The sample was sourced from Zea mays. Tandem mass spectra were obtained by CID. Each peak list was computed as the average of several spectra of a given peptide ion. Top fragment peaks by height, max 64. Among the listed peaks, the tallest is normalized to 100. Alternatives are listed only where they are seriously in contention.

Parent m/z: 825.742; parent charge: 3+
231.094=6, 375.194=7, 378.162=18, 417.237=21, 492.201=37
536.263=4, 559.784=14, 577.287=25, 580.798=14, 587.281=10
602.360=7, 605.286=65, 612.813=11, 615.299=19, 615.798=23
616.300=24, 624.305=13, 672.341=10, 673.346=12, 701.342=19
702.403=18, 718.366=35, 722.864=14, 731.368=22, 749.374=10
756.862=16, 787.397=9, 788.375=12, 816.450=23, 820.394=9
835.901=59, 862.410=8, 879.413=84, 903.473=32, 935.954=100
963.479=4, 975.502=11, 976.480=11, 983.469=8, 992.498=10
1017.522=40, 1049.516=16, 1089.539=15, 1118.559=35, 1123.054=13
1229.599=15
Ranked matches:
#1 TEFNILSGTSMAC[+57.0215]PHASGAAALLR (90%)
Modifications: carbamidomethylation on C13 | Chemical formula: C105H171N31O34S2 | Theoretical neutral mass: 2474.2046 Da | Matched intensity: 56% | Backbone bonds with an ion: 8 of 23
Annotation: 231.094 (b2); 375.194 (int(FNI)); 378.162 (b3); 492.201 (b4); 577.287 (a5); 587.281 (b5-H2O); 605.286 (b5); 701.342 (b6-NH3); 718.366 (b6); 756.862 (y15(2+)); 787.397 (b7-H2O); 788.375 (b7-NH3); 835.901 (y17(2+)); 862.410 (b8); 879.413 (y18(2+)); 935.954 (y19(2+)); 963.479 (b9); 992.498 (y20(2+)); 1049.516 (y21(2+)); 1123.054 (y22(2+))